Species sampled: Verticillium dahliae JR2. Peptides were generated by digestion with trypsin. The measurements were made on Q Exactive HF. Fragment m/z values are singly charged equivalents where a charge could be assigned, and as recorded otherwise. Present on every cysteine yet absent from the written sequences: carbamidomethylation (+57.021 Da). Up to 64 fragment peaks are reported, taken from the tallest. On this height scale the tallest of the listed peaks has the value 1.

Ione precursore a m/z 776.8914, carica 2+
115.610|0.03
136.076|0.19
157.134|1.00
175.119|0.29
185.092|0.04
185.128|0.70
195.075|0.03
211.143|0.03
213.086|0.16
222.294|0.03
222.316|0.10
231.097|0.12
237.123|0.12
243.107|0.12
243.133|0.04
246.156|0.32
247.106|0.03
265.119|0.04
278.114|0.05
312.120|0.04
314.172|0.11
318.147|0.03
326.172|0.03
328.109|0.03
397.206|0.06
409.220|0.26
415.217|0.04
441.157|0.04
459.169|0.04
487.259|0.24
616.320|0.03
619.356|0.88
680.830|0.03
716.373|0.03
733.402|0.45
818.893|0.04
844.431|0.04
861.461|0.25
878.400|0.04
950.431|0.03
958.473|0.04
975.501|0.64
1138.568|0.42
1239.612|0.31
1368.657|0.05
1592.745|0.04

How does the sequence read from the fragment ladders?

A neutral mass of 1551.768 Da follows from the precursor at m/z 776.8914 with charge 2+.

With water plus a proton (19.018) as the starting point, the y ladder from the C-terminus reads:
y1 175.119: +156.101 = R
y2 246.156: +71.037 = A
y3 409.220: +163.064 = Y
y5 619.356: +210.136 = a gap that could be L/I + P
y6 733.402: +114.046 = N
y7 861.461: +128.059 = Q
y8 975.501: +114.040 = N
y9 1138.568: +163.067 = Y
y10 1239.612: +101.044 = T
y11 1368.657: +129.045 = E
MH+ exceeds the last y ion by 184.12, corresponding to a gap that could be A + L/I

b fragments, read from the N-terminus, starting with one proton (1.007):
b2 185.128: +184.121 = a gap that could be A + L/I
b3 314.172: +129.044 = E
b4 415.217: +101.045 = T

From these steps alone: {184.121}ETYNQN{210.136}YAR.

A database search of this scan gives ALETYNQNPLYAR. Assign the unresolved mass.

184.121 Da is AL, whose residues add up to 184.121.
210.136 Da is PL, whose residues add up to 210.137.
Calculated mass 1551.768 Da; observed 1551.768 Da.

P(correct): 99%
Matched peaks: 175.119 is y1 | 246.156 is y2 | 409.220 is y3 | 619.356 is y5 | 733.402 is y6 | 861.461 is y7 | 975.501 is y8 | 1138.568 is y9 | 1239.612 is y10 | 1368.657 is y11 | 185.128 is b2 | 314.172 is b3 | 415.217 is b4 | 716.373 is y6-NH3 | 844.431 is y7-NH3 | 958.473 is y8-NH3 | 397.206 is b4-H2O | 157.134 is a2 | 211.143 is int(PL) | 213.086 is int(ET-H2O) | 231.097 is int(ET) | 237.123 is int(TY-CO) | 243.107 is int(NQ) | 243.133 is int(LE) | 247.106 is int(TY-H2O) | 265.119 is int(TY) | 278.114 is int(YN) | 136.076 is immonium Y